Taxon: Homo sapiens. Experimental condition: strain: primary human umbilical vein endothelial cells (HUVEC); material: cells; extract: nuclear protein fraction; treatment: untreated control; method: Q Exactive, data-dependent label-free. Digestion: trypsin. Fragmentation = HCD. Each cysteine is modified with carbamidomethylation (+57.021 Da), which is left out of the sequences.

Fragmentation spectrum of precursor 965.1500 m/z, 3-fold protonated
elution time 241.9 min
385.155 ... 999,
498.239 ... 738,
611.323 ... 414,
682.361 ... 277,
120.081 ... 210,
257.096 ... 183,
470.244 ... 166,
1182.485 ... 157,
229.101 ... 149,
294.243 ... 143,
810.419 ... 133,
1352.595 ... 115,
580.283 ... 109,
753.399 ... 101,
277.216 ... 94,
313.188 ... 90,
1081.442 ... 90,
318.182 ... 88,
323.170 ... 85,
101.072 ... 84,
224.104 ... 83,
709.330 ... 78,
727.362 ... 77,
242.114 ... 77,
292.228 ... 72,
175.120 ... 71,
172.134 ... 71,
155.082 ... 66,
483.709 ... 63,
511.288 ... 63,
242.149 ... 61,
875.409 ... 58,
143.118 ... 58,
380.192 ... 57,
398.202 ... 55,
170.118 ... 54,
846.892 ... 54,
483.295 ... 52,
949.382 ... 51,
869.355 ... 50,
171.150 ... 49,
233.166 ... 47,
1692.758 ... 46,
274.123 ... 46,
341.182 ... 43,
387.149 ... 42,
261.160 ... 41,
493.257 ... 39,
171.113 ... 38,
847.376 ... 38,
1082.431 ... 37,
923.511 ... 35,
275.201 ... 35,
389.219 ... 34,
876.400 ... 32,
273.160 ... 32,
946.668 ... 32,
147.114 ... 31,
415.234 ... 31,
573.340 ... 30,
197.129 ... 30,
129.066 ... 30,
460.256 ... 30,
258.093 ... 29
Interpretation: CLQILAAGLFLPGSVGITDPCESGNFR selected as M+1
Confidence: probable
Runners-up: none
Elemental formula: C127H202N34O39S2
Theoretical neutral mass: 2891.4310 Da
Explained intensity: 74%
Backbone bonds with an ion: 11 of 26
Measured neutral mass: 2892.428 Da (M+1 peak)
Matched peaks:
mz,ion
175.120,y1 +R
493.257,y4 +GNF
580.283,y5 +S
709.330,y6 +E
869.355,y7 +C
483.709,y8++ +P
1081.442,y9 +D
1182.485,y10 +T
1352.595,y12 +GI
1692.758,y16
846.892,y16++
274.123,b2 +CL
949.382,y8-NH3
385.155,b3-NH3
498.239,b4-NH3
611.323,b5-NH3
682.361,b6-NH3
753.399,b7-NH3
810.419,b8-NH3
923.511,b9-NH3
129.066,internal-AG
143.118,internal-GL-CO
155.082,internal-PG
171.113,internal-GL
224.104,internal-PGS-H2O
233.166,internal-LF-CO
242.114,internal-PGS
242.149,internal-LQ
258.093,internal-PC
261.160,internal-LF
313.188,internal-LAAG
318.182,internal-GLF
341.182,internal-PGSV
389.219,internal-AGLF
398.202,internal-PGSVG
415.234,internal-FLPG
511.288,internal-PGSVGI
101.072,Imm-Q
120.081,Imm-F